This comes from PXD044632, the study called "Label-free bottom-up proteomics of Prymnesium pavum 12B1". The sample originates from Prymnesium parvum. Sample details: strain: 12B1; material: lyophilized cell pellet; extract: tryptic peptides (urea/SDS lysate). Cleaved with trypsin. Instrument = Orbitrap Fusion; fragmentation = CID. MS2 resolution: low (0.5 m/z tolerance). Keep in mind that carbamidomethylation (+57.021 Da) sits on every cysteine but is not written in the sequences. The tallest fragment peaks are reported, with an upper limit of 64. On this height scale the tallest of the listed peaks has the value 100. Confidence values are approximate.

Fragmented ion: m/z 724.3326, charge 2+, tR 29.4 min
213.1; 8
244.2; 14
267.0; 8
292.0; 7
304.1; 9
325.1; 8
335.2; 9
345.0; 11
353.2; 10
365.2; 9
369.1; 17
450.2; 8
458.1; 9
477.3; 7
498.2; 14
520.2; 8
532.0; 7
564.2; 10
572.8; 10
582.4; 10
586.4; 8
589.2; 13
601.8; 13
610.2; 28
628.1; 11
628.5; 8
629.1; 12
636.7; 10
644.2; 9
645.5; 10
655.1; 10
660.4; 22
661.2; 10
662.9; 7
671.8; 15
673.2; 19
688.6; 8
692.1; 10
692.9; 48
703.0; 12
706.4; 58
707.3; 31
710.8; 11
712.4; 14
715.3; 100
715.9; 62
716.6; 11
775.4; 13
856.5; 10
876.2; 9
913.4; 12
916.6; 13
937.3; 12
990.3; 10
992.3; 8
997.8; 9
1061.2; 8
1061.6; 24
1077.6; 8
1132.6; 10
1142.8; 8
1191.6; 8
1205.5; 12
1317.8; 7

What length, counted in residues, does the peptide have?
The peptide is 13 residues long.

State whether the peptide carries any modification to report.
No, none.

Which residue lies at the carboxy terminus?
R, arginine.

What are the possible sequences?
IDSAANTNEEVER
Confidence in the match: 99%

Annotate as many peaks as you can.
y_2 = 304.1 | b_5 = 458.1 | b_7 = 673.2 | p-H2O++ = 715.3 | y_6 = 775.4 | b_9 = 916.6 | y_8 = 990.3 | y_9 = 1061.6 | y_10 = 1132.6 | y_12-NH3 = 1317.8

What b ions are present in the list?
b5, b7 and b9.

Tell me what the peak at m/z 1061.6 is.
The ion y_9 gives the peak at m/z 1061.6; it corresponds to the last 9 residues (ANTNEEVER), charge 1+.

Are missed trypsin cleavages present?
None were missed.